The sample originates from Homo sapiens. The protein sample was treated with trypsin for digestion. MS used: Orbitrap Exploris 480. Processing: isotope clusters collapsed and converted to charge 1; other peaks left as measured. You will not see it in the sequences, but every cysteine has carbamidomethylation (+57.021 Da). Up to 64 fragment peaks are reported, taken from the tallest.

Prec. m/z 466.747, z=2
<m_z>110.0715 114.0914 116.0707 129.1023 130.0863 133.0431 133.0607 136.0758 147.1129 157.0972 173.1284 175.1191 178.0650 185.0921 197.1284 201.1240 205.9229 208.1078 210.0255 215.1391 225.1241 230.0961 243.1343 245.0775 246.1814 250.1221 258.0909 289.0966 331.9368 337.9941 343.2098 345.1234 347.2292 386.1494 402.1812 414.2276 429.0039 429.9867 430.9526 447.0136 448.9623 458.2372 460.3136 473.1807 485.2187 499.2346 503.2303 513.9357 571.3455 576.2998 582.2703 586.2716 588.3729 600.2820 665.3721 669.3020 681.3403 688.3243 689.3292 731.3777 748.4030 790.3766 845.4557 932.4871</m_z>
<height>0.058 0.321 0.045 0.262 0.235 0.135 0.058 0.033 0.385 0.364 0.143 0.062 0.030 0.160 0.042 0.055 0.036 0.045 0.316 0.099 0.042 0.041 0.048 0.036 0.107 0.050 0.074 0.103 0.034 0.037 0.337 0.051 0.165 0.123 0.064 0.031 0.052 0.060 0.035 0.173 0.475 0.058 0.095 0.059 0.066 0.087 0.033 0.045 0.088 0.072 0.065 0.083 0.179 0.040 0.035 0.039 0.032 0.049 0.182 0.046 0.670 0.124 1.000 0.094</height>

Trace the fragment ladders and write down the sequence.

Precursor at m/z 466.747 and 2+, hence neutral mass 931.479 Da.

y series read C-terminus first; origin at water plus a proton (19.018):
y1 147.1129: +128.0951 = K
y2 246.1814: +99.0685 = V
y3 347.2292: +101.0478 = T
y4 460.3136: +113.0844 = L/I
y5 588.3729: +128.0593 = Q
y6 748.4030: +160.0301 = C(+57.02)
y7 845.4557: +97.0527 = P
From the last y ion up to MH+: 87.03 = S

For the b series, read from the N-terminus and start from a proton (1.007):
b2 185.0921: +184.0848 = a gap (could be P + S, in either order)
b3 345.1234: +160.0313 = C(+57.02)
b4 473.1807: +128.0573 = Q
b5 586.2716: +113.0909 = L/I
From the last b ion to the whole peptide (MH+, less water): 328.20 = a gap that this step does not resolve

Answer: the peptide is SPCQITVK, with calculated mass 931.480 Da. The ladders do not distinguish L from I.

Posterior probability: 99%
Marked peaks: {"147.11": "y1", "246.18": "y2", "347.23": "y3", "460.31": "y4", "588.37": "y5", "748.40": "y6", "845.46": "y7", "185.09": "b2", "345.12": "b3", "473.18": "b4", "586.27": "b5", "129.10": "y1-H2O", "130.09": "y1-NH3", "571.35": "y5-NH3", "731.38": "y6-NH3", "414.23": "y7-H2O²⁺", "669.30": "b6-H2O", "157.10": "a2", "458.24": "precursor-NH3²⁺", "932.49": "precursor", "173.13": "TV-CO internal", "197.13": "IT-H2O internal", "201.12": "TV internal", "215.14": "IT internal", "230.10": "PC-CO internal", "258.09": "PC internal", "289.10": "CQ internal", "386.15": "PCQ internal", "402.18": "CQI internal", "499.23": "PCQI internal", "503.23": "CQIT internal", "600.28": "PCQIT internal", "133.04": "immonium C(cam)"}